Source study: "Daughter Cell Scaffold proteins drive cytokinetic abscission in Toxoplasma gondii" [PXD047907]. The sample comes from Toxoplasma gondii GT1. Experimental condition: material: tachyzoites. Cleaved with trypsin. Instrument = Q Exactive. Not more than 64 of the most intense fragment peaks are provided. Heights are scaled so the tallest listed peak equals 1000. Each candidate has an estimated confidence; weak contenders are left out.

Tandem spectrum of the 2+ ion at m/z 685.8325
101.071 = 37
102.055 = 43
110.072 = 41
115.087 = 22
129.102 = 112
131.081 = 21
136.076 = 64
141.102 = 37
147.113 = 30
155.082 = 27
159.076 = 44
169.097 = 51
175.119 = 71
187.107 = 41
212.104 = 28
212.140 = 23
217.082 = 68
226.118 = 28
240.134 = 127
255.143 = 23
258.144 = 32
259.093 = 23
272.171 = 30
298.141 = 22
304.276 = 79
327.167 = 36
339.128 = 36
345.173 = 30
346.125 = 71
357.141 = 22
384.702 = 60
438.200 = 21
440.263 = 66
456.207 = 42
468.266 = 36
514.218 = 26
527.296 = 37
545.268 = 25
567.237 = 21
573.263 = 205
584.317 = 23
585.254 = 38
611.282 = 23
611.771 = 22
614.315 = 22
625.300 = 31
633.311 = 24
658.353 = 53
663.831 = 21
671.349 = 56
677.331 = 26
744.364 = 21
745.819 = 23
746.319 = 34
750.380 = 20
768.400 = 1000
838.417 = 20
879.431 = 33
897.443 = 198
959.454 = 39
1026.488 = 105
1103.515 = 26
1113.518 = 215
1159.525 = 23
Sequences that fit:
* ASVSEEPGSSPAPR - 99%
Mods: none; Formula: C56H91N17O23; Theoretical neutral mass: 1369.6474 Da; Share of listed intensity explained: 68%; Protein's organism: Toxoplasma gondii; Precursor neutral mass: 1369.650 Da
Peak assignments:
102.055,imm E
131.081,a2
141.102,int(PA-CO)
155.082,int(PG)
159.076,b2
169.097,int(PA)
175.119,y1
187.107,int(SV)
217.082,int(SE)
240.134,b3-H2O
255.143,y2-NH3
258.144,b3
259.093,int(EE)
272.171,y2
327.167,b4-H2O
345.173,b4
346.125,int(SEE)
384.702,y8++
440.263,y4
456.207,b5-H2O
527.296,y5
585.254,b6-H2O
614.315,y6
671.349,y7
677.331,p-NH3++
750.380,y8-H2O
768.400,y8
879.431,y9-H2O
897.443,y9
1026.488,y10
1113.518,y11